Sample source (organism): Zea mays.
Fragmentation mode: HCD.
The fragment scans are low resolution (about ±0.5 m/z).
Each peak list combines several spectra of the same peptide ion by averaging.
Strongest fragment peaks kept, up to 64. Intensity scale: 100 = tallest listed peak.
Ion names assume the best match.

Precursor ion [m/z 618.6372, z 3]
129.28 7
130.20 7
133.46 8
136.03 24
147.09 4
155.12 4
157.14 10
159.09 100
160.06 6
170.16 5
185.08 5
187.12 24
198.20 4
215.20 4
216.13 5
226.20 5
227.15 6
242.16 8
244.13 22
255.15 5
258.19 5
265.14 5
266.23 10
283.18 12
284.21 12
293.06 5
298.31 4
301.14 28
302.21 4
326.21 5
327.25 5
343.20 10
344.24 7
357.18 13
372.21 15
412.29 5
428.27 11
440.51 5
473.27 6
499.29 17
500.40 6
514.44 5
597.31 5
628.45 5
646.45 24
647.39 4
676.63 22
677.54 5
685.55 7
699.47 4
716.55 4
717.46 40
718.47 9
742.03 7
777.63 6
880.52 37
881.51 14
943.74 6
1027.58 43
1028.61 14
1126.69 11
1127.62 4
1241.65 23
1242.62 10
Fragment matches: imm. Y (136.03) | y1 (147.09) | imm. W (159.09) | y2-H2O (266.23) | b3-H2O (283.18) | y2 (284.21) | b3 (301.14) | y8³⁺ (343.20) | b4 (372.21) | y3 (412.29) | y4 (499.29) | y4+i (500.40) | y8²⁺ (514.44) | y5-H2O (628.45) | y5 (646.45) | y5+i (647.39) | y11-H2O²⁺ (676.63) | y11²⁺ (685.55) | y6-H2O (699.47) | y6 (717.46) | y6+i (718.47) | y12²⁺ (742.03) | y7 (880.52) | y7+i (881.51) | y8 (1027.58) | y8+i (1028.61) | y9 (1126.69) | y9+i (1127.62) | y10 (1241.65) | y10+i (1242.62)
Interpretation: GGWAIQDVFYAFSQHK, 0.99
Modified residues: none
Formula: C88H120N22O23
Intensity explained: 69%
Order not fixed by the main ion series: G1-W3